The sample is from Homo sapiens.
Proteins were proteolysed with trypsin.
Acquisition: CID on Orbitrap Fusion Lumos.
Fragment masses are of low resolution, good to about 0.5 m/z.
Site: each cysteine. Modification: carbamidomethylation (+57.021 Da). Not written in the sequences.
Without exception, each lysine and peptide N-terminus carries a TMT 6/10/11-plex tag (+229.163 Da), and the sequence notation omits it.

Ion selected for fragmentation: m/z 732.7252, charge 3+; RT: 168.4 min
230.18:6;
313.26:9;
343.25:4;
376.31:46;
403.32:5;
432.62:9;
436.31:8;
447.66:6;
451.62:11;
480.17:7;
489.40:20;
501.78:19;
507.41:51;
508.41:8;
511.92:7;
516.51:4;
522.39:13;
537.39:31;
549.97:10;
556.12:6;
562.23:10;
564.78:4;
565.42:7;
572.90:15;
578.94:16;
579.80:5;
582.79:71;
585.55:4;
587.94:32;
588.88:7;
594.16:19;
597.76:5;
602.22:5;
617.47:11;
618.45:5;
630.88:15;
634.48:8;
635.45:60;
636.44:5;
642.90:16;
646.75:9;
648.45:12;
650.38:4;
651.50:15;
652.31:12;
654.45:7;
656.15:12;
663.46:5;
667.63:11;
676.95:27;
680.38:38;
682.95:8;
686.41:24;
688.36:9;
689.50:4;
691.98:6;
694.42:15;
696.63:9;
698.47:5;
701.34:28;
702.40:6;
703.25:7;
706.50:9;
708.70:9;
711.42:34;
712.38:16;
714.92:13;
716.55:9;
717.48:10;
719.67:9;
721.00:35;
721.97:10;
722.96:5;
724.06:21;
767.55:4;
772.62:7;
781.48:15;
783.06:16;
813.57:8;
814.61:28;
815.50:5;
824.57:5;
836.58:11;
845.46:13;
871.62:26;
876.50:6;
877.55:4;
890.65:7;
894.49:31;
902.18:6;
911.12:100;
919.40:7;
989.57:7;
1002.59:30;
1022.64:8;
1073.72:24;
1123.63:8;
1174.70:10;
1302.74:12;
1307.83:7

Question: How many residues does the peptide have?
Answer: Length: 16 residues.

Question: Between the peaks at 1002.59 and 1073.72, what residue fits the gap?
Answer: The residue mass of alanine (A) is 71.04, which matches the gap of 71.13.

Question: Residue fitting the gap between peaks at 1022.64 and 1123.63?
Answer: With a residue mass of 101.05, threonine (T) matches the gap of 100.99.

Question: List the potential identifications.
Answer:
  VGDTVLGMATQCVQMK (prob. 99%)

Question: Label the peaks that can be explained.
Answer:
ion	m/z
b15²⁺	911.12
y3	635.45
y2	507.41
y1	376.31
b10²⁺	587.94
y5	894.49
b9²⁺	537.39
b8	1002.59
b5	701.34
b6	814.61
b7	871.62
b9	1073.72
y2-H2O	489.40
b8²⁺	501.78
b10-H2O²⁺	578.94
b11-H2O²⁺	642.90
b13²⁺	781.48
b14²⁺	845.46
b11	1302.74
b14-H2O²⁺	836.58
y3-H2O	617.47
y4-NH3	717.48
b10	1174.70
y4-H2O	716.55
y10-H2O²⁺	682.95
y7	1123.63
y6	1022.64
y2 M+1	508.41
y9-H2O²⁺	654.45
y6²⁺	511.92
b5 M+1	702.40
y5-H2O	876.50
y10²⁺	691.98
y9²⁺	663.46
b6 M+1	815.50
y3 M+1	636.44

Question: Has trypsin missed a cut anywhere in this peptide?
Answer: No missed cleavages.